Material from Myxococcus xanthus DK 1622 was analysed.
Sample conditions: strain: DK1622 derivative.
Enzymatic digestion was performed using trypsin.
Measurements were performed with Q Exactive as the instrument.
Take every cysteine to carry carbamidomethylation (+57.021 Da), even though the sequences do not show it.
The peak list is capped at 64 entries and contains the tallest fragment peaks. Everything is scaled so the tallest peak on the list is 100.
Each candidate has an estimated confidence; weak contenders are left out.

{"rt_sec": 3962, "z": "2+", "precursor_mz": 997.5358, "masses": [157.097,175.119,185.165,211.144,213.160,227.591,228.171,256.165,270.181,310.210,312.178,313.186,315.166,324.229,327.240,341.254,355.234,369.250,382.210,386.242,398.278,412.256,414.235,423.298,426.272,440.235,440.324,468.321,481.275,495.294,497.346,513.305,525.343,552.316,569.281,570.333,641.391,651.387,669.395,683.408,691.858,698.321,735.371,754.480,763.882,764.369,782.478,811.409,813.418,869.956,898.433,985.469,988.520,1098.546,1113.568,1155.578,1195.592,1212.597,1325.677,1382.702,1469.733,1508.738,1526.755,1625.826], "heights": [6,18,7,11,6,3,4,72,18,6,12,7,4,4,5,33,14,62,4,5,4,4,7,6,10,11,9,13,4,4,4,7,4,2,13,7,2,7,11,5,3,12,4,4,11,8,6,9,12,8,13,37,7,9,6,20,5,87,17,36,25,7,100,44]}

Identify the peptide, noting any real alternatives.
#1 VGVIVGSGIGGISSLEEQHR	99%

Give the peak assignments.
[(157.097, "b2"), (175.119, "y1"), (185.165, "int(VI-CO)"), (213.160, "int(VI)"), (228.171, "a3"), (256.165, "b3"), (270.181, "int(GVI)"), (312.178, "y2"), (315.166, "int(GSGI)"), (341.254, "a4"), (369.250, "b4"), (440.235, "y3"), (440.324, "a5"), (468.321, "b5"), (497.346, "a6"), (525.343, "b6"), (569.281, "y4"), (651.387, "b8-H2O"), (669.395, "b8"), (691.858, "y13²⁺"), (698.321, "y5"), (735.371, "y14²⁺"), (754.480, "a9"), (763.882, "y15²⁺"), (782.478, "b9"), (811.409, "y6"), (813.418, "y16²⁺"), (869.956, "y17²⁺"), (898.433, "y7"), (985.469, "y8"), (1098.546, "y9"), (1155.578, "y10"), (1212.597, "y11"), (1325.677, "y12"), (1382.702, "y13"), (1469.733, "y14"), (1508.738, "y15-H2O"), (1526.755, "y15"), (1625.826, "y16")]

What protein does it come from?
3-oxoacyl-[acyl-carrier-protein] synthase 2 (fabF, Q1D343), residues 106 to 125.

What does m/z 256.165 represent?
m/z 256.165 represents b3, namely the first 3 residues (VGV), charge 1+.